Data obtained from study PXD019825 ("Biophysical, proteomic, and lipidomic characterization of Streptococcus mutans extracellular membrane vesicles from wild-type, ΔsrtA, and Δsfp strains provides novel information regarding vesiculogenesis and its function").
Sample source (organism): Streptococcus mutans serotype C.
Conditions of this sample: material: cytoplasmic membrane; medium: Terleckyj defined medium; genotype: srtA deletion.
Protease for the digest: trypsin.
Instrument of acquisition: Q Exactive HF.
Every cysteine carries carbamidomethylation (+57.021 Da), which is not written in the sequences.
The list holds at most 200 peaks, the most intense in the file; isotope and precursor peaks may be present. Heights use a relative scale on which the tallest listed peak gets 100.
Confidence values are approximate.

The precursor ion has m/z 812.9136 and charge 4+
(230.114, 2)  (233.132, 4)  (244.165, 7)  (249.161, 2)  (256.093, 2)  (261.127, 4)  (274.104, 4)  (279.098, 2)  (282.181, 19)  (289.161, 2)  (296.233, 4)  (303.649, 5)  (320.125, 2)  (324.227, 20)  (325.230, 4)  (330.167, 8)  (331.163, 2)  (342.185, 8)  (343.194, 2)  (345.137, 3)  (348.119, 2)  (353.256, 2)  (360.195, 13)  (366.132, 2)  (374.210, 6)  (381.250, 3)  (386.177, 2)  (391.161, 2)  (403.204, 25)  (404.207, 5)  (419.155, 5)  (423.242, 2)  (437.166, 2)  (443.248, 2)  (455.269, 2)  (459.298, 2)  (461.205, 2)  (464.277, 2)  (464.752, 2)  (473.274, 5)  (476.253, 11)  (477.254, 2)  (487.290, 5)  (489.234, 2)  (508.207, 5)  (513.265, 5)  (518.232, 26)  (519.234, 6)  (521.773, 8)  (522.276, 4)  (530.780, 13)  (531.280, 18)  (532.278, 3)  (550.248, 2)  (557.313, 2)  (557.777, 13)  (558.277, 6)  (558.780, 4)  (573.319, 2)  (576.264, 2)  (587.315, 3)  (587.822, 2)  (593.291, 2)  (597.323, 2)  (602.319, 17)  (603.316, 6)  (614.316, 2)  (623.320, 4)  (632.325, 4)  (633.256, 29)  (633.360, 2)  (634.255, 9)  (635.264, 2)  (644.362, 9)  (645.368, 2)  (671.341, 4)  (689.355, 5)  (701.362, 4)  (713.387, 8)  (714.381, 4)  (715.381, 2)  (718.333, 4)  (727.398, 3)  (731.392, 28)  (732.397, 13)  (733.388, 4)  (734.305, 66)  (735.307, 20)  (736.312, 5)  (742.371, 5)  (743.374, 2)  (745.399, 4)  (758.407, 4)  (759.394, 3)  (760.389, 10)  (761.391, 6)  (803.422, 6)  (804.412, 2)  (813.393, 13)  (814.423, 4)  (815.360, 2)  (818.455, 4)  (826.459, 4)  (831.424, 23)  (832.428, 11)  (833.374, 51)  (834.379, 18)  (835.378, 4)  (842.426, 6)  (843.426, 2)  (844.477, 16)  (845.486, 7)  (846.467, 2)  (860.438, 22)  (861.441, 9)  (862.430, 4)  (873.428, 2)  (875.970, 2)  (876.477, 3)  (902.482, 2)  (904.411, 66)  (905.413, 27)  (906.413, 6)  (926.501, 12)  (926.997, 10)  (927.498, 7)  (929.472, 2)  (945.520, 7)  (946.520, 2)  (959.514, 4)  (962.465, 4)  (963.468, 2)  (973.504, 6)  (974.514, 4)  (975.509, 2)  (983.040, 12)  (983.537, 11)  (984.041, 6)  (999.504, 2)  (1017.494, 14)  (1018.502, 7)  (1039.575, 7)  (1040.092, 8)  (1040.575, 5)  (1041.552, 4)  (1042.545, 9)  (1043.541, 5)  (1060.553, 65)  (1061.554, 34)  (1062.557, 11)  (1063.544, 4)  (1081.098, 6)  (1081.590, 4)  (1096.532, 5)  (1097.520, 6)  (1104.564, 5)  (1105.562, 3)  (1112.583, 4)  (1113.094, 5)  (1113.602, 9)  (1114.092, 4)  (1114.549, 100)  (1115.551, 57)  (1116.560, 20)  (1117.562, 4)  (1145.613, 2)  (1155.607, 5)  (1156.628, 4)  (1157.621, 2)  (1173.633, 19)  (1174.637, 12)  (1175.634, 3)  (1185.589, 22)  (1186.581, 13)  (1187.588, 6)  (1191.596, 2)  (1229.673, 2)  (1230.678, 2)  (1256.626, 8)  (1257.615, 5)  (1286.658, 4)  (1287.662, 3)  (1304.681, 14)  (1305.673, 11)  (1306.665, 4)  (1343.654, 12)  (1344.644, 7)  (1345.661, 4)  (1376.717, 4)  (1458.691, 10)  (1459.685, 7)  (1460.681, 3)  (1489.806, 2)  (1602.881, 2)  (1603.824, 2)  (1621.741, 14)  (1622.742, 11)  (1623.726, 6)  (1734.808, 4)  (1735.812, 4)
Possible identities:
1. TVSKDTVITDIMPLIYDSAAPIAVTDDNNR, 99%
PTMs: none
Molecular formula: C140H230N36O50S
Mass error: -0.9 ppm
Share of listed intensity explained: 69%
Bond coverage: 24 of 29
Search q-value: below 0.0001
Precursor neutral mass: 3247.625 Da
Marked peaks:
230.114 internal SAA
256.093 internal DSA-H2O
274.104 internal DSA
279.098 internal YD
282.181 internal API
289.161 y2+
324.227 internal PLI
325.230 internal PLI isotope
330.167 internal ITD
331.163 internal SKD
342.185 internal IMP
348.119 internal YDS-H2O
366.132 internal YDS
381.250 internal PIAV
386.177 y3-NH3+
403.204 y3+
404.207 y3+ isotope
437.166 internal YDSA
443.248 internal ITDI
455.269 internal IMPL
461.205 internal TDIM
464.752 b9-NH3++
487.290 internal PLIY
513.265 b5-H2O+
518.232 y4+
519.234 y4+ isotope
521.773 b10-H2O++
522.276 b10-H2O++ isotope
530.780 b10++
531.280 b5+
557.777 y10++
558.277 y10++ isotope
558.780 y10++ 2nd isotope
587.315 b11++
593.291 y11++
597.323 internal PIAVTD
602.319 internal PLIYD
614.316 b6-H2O+
632.325 b6+
633.256 y5+
634.255 y5+ isotope
635.264 y5+ 2nd isotope
689.355 internal PLIYDS
701.362 b13++
713.387 b7-H2O+
731.392 b7+
732.397 b7+ isotope
734.305 y6+
735.307 y6+ isotope
736.312 y6+ 2nd isotope
815.360 y7-H2O+
826.459 b8-H2O+
833.374 y7+
834.379 y7+ isotope
835.378 y7+ 2nd isotope
844.477 b8+
845.486 b8+ isotope
904.411 y8+
905.413 y8+ isotope
906.413 y8+ 2nd isotope
945.520 b9+
946.520 b9+ isotope
1017.494 y9+
1018.502 y9+ isotope
1042.545 b10-H2O+
1043.541 b10-H2O+ isotope
1060.553 b10+
1061.554 b10+ isotope
1062.557 b10+ 2nd isotope
1096.532 y10-H2O+
1097.520 y10-NH3+
1114.549 y10+
1115.551 y10+ isotope
1116.560 y10+ 2nd isotope
1117.562 y10+ 3rd isotope
1173.633 b11+
1174.637 b11+ isotope
1175.634 b11+ 2nd isotope
1185.589 y11+
1256.626 y12+
1286.658 b12-H2O+
1287.662 b12-H2O+ isotope
1304.681 b12+
1305.673 b12+ isotope
1306.665 b12+ 2nd isotope
1343.654 y13+
1458.691 y14+
1459.685 y14+ isotope
1460.681 y14+ 2nd isotope
1621.741 y15+
1622.742 y15+ isotope
1734.808 y16+
1735.812 y16+ isotope